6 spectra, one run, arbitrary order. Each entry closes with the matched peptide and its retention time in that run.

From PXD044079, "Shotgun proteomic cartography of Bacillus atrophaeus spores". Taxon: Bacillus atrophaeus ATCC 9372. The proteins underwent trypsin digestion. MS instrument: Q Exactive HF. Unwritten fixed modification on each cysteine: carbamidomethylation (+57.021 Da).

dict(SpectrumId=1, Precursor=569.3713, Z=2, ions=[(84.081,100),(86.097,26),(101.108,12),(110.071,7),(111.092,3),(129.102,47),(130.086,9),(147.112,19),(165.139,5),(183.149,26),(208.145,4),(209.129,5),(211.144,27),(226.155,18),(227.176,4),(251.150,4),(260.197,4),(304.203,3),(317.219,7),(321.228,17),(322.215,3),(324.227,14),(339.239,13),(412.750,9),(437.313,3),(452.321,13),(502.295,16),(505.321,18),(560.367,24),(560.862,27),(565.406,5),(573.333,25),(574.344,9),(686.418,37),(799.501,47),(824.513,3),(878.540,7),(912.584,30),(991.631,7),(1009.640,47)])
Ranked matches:
#1 KPIILAGQGLK (confidence 0.99)
Interpreted peaks: y1 147.112, y2 260.197, y3 317.219, y5 502.295, y6 573.333, y7 686.418, y8 799.501, y9 912.584, y10 1009.640, y10^2 505.321, b2 226.155, b3 339.239, b4 452.321, b5 565.406, b9 878.540, b10 991.631, y1-H2O 129.102, y1-NH3 130.086, b2-H2O 208.145, b2-NH3 209.129, b3-H2O 321.228, b3-NH3 322.215, a1 101.108, prec-H2O^2 560.367, prec-NH3^2 560.862, PI-CO internal 183.149, PI internal 211.144, II internal 227.176, PII internal 324.227, PIIL internal 437.313, imm. K-NH3 84.081, imm. L/I 86.097
tR = 49.5 min

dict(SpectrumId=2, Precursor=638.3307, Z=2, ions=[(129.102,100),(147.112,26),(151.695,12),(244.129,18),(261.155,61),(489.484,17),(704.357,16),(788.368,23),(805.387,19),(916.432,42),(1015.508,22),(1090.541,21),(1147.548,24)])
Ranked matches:
#1 KGSGELTDQVNK (confidence 0.99)
Interpreted peaks: y1 147.112, y2 261.155, y6 704.357, y10 1090.541, y11 1147.548, b8 788.368, b9 916.432, b10 1015.508, y1-H2O 129.102, y2-NH3 244.129
tR = 21.1 min

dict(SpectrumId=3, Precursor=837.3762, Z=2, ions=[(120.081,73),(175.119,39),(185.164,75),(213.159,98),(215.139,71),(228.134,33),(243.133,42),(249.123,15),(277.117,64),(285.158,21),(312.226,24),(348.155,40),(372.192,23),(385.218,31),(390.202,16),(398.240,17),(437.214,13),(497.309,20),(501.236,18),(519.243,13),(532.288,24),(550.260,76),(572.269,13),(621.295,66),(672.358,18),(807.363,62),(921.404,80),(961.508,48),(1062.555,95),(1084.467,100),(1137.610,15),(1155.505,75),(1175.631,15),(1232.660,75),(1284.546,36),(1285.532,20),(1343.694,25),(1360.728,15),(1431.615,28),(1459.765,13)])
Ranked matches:
#1 EIFEAYNGEAPYDR (confidence 0.99)
Interpreted peaks: y1 175.119, y4 550.260, y5 621.295, y7 807.363, y8 921.404, y9 1084.467, y10 1155.505, y11 1284.546, y12 1431.615, b2 243.133, b3 390.202, b4 519.243, b3-H2O 372.192, b4-H2O 501.236, b5-H2O 572.269, a2 215.139, FE-CO internal 249.123, FE internal 277.117, FEA internal 348.155, imm. F 120.081
Further peaks fit a co-eluting peptide: VIVQGITGSTALFHTK, charge 2, m/z 836.47; its peaks: b2 213.159, b3 312.226, y3 385.218, b5 497.309, y4 532.288, y9 961.508, y10 1062.555, y12 1232.660
tR = 83.4 min

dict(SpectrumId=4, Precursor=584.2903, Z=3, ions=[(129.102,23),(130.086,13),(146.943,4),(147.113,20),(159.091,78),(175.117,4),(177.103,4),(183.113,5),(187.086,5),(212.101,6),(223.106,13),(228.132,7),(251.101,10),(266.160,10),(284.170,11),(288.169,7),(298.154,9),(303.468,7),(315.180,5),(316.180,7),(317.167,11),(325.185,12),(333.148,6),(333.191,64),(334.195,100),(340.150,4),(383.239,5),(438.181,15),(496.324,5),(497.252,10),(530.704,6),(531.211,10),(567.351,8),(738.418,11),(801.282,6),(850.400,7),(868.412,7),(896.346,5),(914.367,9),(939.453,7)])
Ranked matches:
#1 NDM[+15.9949]AHESLVNQLVHK (confidence 0.99)
Interpreted peaks: y1 147.113, y2 284.170, y3 383.239, y4 496.324, y6 738.418, b7 801.282, b8 914.367, y1-H2O 129.102, y1-NH3 130.086, y2-H2O 266.160, b8-H2O 896.346
tR = 54.8 min

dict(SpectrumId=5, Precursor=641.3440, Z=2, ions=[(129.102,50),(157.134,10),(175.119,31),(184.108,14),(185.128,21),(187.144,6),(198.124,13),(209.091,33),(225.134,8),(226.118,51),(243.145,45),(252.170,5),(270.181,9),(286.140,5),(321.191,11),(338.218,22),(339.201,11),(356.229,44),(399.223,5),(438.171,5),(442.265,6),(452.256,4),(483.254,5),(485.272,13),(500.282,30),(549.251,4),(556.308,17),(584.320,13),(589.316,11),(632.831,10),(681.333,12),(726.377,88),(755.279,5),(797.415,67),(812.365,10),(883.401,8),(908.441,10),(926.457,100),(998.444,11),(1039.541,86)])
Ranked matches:
#1 NKLEAPEPIDR (confidence 0.99)
Interpreted peaks: y1 175.119, y4 500.282, y6 726.377, y7 797.415, y8 926.457, y9 1039.541, y10^2 584.320, b2 243.145, b3 356.229, b4 485.272, b5 556.308, y4-NH3 483.254, y8-H2O 908.441, b2-H2O 225.134, b2-NH3 226.118, b3-H2O 338.218, b3-NH3 339.201, prec-NH3^2 632.831, KLEA internal 442.265
tR = 41.8 min

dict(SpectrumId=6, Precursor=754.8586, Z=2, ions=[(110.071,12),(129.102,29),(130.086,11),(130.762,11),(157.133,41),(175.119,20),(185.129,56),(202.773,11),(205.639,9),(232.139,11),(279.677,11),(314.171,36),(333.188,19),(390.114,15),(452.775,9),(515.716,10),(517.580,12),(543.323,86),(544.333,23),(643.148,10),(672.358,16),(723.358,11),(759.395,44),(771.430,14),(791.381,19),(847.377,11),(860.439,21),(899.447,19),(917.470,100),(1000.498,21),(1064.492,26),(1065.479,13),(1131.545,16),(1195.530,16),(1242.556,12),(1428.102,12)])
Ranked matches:
#1 ALEMM[+15.9949]GTSEPITGR (confidence 0.98)
Interpreted peaks: y1 175.119, y2 232.139, y3 333.188, y5 543.323, y6 672.358, y7 759.395, y8 860.439, y9 917.470, y10 1064.492, y11 1195.530, b2 185.129, b3 314.171, y9-H2O 899.447, y10-CH4SO 1000.498, y11-CH4SO 1131.545, a2 157.133
tR = 63.1 min